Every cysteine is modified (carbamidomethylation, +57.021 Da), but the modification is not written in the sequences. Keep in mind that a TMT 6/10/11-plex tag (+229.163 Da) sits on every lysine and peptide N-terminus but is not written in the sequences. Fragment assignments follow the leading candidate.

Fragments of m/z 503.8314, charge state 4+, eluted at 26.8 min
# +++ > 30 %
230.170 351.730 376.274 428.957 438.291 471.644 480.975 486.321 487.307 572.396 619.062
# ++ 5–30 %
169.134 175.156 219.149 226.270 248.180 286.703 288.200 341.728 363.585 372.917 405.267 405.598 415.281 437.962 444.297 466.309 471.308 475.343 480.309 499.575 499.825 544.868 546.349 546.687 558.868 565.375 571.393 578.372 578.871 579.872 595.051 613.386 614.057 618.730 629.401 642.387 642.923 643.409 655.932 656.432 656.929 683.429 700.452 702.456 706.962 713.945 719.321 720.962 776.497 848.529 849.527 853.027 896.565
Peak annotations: y3 = 572.396; y1 = 376.274; b7^3 = 480.975; tag ion = 230.170; b6^3 = 438.291; b2^2 = 351.730; b7^2 = 720.962; prec-NH3^4 M+1 = 499.825; y2 = 475.343; b4^3 = 372.917; prec-NH3^4 = 499.575; b6^2 = 656.929; y4-NH3 = 683.429; y8^2 M+1 = 656.432; y8^2 = 655.932; b4^2 = 558.868; y3^2 = 286.703; y6 = 896.565; y4 = 700.452; b9^3 M+1 = 546.687; b9^3 = 546.349; b5^3 M+1 = 405.598; b5^3 = 405.267; b2 = 702.456
Ranked matches:
1. KDGKPVQPVK, high
Mods: only the fixed ones | Measured neutral mass: 2011.296 Da | Residues the ladder does not order: K1-D2, G3-K4

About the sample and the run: The origin of the sample is Homo sapiens. Conditions of this sample: strain: SaOS-2; material: osteosarcoma cells; tmt mix: MST4 overexpression and empty vector control, three replicates each. Enzymatic digestion was performed using trypsin. Instrument and fragmentation method: Orbitrap Fusion, HCD.